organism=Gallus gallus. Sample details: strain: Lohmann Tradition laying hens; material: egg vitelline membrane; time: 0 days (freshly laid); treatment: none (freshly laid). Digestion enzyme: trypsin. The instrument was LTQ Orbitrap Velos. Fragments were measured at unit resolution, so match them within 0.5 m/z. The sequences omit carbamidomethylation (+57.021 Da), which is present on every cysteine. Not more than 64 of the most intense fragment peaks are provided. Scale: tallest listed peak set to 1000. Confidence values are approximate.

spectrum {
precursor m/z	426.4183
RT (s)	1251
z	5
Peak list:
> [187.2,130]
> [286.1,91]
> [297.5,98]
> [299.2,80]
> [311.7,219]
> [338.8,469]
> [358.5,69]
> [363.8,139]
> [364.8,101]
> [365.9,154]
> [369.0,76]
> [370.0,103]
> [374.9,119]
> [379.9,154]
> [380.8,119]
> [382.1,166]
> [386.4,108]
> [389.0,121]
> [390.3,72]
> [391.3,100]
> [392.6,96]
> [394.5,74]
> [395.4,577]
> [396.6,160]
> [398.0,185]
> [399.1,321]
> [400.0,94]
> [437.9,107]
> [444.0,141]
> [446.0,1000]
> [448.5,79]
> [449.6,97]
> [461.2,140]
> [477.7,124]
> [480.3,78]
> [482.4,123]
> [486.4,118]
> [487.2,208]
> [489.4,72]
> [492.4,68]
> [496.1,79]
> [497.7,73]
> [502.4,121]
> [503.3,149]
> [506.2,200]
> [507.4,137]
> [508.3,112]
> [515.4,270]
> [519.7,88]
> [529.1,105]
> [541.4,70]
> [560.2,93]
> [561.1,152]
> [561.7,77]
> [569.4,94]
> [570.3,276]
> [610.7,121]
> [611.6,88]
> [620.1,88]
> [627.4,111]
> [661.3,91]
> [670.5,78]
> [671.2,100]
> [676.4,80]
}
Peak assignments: 461.2 y4; 676.4 y6; 338.8 y6²⁺; 395.4 y7²⁺; 446.0 y8²⁺; 541.4 y14³⁺; 519.7 b9²⁺; 570.3 b10²⁺; 620.1 b11²⁺; 670.5 b12²⁺
Match: ALHNADCQKTVTISKPCGK - very strong
Calculated monoisotopic mass: 2127.0565 Da; Precursor mass error: -0.6 ppm; Matched intensity: 30%; Backbone bonds with an ion: 7 of 18; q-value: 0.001; Protein: Pleiotrophin (PTN, P32760); Location: 123-141; Organism: Gallus gallus